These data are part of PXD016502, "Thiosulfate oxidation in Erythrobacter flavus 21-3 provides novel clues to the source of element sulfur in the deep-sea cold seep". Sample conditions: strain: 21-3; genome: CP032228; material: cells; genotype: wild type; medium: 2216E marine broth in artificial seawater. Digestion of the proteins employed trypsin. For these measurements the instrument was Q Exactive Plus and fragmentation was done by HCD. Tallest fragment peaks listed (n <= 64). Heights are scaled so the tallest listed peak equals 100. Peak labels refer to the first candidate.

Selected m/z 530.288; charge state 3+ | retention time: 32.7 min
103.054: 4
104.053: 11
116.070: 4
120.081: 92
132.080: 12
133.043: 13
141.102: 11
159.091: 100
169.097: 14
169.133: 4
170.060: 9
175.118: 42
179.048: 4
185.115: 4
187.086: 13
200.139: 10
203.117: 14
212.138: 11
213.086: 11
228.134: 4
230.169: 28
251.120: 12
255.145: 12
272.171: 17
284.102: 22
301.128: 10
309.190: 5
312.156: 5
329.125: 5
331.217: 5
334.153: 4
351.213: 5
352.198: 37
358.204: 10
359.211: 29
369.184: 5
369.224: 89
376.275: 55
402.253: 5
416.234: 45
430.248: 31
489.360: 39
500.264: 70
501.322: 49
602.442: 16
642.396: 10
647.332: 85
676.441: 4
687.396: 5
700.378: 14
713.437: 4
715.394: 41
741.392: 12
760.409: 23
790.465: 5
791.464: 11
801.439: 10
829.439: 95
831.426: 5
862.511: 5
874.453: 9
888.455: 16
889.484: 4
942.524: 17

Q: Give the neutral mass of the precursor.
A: From (m/z − 1.00728) × 3 we get 1587.842 Da.

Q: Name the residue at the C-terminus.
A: Arginine, written R.

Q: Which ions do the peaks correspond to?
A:
y1: 175.118
y2: 272.171
y3: 369.224
y3++: 185.115
y4: 500.264
y5: 647.332
y6: 760.409
y7: 874.453
b1: 359.211
b2: 416.234
b4: 715.394
b5: 829.439
b6: 942.524
y2-NH3: 255.145
y3-H2O: 351.213
y3-NH3: 352.198
a1: 331.217
a3: 501.322
a4: 687.396
a5: 801.439
int. NL-CO: 200.139
int. NL: 228.134
int. WN: 301.128
immonium M: 104.053
immonium F: 120.081
immonium W: 159.091
tag ion: 230.169

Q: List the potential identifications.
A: (tmt)-EGIWNLFMPPR
How sure: 99%
Lower-ranked matches: none

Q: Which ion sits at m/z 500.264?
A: What appears at m/z 500.264 is y4, namely the last 4 residues (MPPR), charge 1+.

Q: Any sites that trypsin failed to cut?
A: It has none.